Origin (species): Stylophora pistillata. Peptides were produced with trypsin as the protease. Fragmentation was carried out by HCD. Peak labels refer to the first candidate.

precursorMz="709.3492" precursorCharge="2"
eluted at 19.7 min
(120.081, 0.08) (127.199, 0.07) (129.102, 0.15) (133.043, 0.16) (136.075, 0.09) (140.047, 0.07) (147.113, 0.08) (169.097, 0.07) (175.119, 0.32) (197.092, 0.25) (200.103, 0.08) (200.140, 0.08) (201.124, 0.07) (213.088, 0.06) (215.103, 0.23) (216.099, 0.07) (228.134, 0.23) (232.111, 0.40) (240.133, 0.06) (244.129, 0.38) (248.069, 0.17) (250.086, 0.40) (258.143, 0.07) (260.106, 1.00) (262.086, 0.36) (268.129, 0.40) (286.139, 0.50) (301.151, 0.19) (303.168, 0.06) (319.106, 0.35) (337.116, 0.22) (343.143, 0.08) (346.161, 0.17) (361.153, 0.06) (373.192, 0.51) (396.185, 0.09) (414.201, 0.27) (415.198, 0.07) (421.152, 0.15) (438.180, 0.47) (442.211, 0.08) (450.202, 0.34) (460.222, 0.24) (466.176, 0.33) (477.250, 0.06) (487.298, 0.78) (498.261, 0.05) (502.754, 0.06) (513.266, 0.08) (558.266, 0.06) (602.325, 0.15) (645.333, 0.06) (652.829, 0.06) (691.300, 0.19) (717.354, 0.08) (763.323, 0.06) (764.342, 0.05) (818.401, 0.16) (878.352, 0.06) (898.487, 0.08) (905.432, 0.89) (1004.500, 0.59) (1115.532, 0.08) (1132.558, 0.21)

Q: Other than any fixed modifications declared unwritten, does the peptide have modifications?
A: Yes. Present: acetylation on the N-terminus.

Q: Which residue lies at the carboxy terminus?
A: R (arginine).

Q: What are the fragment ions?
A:
175.119: y1
487.298: y4
602.325: y5
717.354: y6
818.401: y7
905.432: y8
1004.500: y9
502.754: y9²⁺
1132.558: y10
652.829: y12²⁺
215.103: b2
286.139: b3
414.201: b4
513.266: b5
1115.532: y10-NH3
558.266: y10-NH3²⁺
197.092: b2-H2O
268.129: b3-H2O
396.185: b4-H2O
258.143: a3
301.151: internal TAQ

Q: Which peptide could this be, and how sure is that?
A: [+42.0106]-ATAQVSTDDPSKR
Conf.: almost certain, 99%